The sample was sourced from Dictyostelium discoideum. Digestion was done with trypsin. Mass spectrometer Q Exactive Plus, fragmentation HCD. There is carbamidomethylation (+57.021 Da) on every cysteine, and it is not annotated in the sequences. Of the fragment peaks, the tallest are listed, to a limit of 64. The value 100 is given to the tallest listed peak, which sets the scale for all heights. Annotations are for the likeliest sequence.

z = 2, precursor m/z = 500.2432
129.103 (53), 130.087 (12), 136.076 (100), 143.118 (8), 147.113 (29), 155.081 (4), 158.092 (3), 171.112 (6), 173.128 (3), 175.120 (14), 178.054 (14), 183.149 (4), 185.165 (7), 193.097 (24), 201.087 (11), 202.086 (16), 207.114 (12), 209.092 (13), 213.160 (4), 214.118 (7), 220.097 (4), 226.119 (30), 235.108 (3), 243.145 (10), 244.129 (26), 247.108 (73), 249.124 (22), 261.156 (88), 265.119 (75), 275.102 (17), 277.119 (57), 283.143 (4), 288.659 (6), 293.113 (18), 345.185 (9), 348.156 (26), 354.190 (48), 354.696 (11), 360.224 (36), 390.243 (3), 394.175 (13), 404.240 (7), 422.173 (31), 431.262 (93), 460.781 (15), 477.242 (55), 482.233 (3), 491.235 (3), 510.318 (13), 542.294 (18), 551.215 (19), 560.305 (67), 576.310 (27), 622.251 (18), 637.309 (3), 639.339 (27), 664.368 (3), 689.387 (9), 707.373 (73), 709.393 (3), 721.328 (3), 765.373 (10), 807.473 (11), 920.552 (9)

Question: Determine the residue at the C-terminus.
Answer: K = lysine.

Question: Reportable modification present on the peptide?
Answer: No, there is none to report.

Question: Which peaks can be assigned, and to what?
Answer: 147.113 y1; 261.156 y2; 360.224 y3; 431.262 y4; 560.305 y5; 707.373 y6; 354.190 y6^2+; 293.113 b2; 129.103 y1-H2O; 130.087 y1-NH3; 243.145 y2-H2O; 244.129 y2-NH3; 542.294 y5-H2O; 345.185 y6-H2O^2+; 275.102 b2-H2O; 422.173 b3-H2O; 551.215 b4-H2O; 622.251 b5-H2O; 265.119 a2; 491.235 precursor-H2O^2+; 143.118 internal-AV-CO; 171.112 internal-AV; 201.087 internal-EA; 214.118 internal-VN; 249.124 internal-FE-CO; 277.119 internal-FE; 348.156 internal-FEA; 136.076 immonium Y

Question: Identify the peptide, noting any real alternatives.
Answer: EYFEAVNK
Probability: 99%
Likely also present: KSIHEIVLVGGSTR [z=3] - 175.120 y1; 477.242 y5; 576.310 y6; 807.473 b7; 920.552 b8